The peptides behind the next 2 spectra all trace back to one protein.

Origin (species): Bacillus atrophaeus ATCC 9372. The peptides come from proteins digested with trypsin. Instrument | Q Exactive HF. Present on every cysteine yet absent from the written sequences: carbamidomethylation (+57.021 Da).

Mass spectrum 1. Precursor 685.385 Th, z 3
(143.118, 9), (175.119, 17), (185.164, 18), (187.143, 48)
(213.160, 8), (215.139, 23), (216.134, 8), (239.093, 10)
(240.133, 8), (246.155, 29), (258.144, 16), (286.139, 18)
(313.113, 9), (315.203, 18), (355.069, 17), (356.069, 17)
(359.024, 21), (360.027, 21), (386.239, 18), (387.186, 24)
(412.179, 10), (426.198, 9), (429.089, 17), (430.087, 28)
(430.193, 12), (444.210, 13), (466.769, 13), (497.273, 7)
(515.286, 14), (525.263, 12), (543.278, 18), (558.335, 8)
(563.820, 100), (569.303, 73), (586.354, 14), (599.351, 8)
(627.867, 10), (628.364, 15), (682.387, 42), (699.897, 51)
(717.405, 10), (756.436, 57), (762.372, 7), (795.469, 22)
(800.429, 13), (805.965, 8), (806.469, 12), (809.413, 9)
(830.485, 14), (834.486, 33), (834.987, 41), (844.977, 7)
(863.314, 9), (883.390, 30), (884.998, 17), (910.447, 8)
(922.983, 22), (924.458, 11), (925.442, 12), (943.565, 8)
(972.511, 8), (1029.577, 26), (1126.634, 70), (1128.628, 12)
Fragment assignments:
175.119	y1
246.155	y2
569.303	y5
682.387	y6
795.469	y7
466.769	y8++
1029.577	y9
1126.634	y10
563.820	y10++
627.867	y11++
699.897	y13++
756.436	y14++
805.965	y15++
834.486	y16++
884.998	y17++
286.139	b3
387.186	b4
444.210	b5
543.278	b6
426.198	b5-H2O
525.263	b6-H2O
258.144	a3
185.164	internal VI-CO
187.143	internal IT-CO
213.160	internal VI
215.139	internal IT
216.134	internal SK
386.239	internal IGSK
558.335	internal PPHIL
628.364	y11++ isotope
806.469	y15++ isotope
834.987	y16++ isotope
Candidate peptides:
1. GDITGVIGSKPPHILPPEAR (confidence 99%)

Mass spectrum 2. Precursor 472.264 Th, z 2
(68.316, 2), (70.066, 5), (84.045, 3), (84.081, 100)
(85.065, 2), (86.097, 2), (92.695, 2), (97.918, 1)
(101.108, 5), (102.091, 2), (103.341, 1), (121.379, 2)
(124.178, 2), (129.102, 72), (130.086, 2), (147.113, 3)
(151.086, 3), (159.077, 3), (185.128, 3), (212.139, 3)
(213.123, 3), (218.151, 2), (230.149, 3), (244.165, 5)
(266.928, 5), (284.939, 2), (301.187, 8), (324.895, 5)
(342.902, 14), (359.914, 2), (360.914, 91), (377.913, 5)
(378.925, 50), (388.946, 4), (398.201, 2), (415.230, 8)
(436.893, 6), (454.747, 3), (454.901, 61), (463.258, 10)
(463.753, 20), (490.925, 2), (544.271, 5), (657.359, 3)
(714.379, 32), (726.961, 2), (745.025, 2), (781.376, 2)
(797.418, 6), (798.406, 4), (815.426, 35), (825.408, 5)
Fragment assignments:
147.113	y1
244.165	y2
301.187	y3
415.230	y4
544.271	y5
657.359	y6
714.379	y7
815.426	y8
230.149	b2
797.418	b8
129.102	y1-H2O
130.086	y1-NH3
398.201	y4-NH3
798.406	y8-NH3
212.139	b2-H2O
213.123	b2-NH3
101.108	a1
463.258	precursor-H2O++
463.753	precursor-NH3++
70.066	immonium P
84.045	immonium E-H2O
84.081	immonium K-NH3
86.097	immonium L/I
Candidate peptides:
1. KTGLENGPK (confidence 99%)

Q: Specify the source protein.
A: YsdC (BATR1942_12190, A0ABN3ZCD1).

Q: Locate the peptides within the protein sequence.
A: KTGLENGPK (54-62), GDITGVIGSKPPHILPPEAR (110-129).

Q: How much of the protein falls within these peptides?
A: The coverage comes to 29 of 361 residues, or 8%.